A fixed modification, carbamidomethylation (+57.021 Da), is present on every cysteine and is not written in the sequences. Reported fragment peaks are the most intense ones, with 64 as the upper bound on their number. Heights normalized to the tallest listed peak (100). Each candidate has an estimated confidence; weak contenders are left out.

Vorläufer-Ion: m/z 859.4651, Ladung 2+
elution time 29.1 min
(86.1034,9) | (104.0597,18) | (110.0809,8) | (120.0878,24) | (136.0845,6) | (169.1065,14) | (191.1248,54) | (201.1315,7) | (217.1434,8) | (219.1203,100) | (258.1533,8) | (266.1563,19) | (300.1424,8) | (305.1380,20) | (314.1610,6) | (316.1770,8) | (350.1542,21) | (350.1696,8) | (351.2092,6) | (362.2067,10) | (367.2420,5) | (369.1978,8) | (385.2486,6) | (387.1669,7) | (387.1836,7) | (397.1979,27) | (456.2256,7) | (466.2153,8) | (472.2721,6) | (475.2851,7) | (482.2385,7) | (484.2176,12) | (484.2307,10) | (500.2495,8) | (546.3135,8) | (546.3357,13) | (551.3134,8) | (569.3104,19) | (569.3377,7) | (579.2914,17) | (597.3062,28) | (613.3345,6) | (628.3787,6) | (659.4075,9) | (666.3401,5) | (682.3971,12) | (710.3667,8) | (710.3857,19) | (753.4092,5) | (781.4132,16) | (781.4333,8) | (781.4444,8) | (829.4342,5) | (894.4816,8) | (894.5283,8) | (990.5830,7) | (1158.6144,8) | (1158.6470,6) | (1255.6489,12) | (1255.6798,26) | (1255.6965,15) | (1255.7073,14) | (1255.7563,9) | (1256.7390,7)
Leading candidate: AFMLPPAMSLIALSQK (90%)
PTMs: none
Elemental formula: C79H132N18O20S2
Error: -8.7 ppm
Cleavages seen: 7 of 15
Source protein: Uncharacterized aminotransferase jhp_0673 (jhp_0673, Q9ZLA7)
Protein positions: 185-200
Taxon: Helicobacter pylori
Annotation: b3 (350.1542); y3 (362.2067); y4 (475.2851); y6 (659.4075); b7-H2O (710.3667); y9 (990.5830); y11 (1158.6470); y12 (1255.7073)

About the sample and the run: Conditions of this sample: organism: Helicobacter pylori. Digestion protease: trypsin.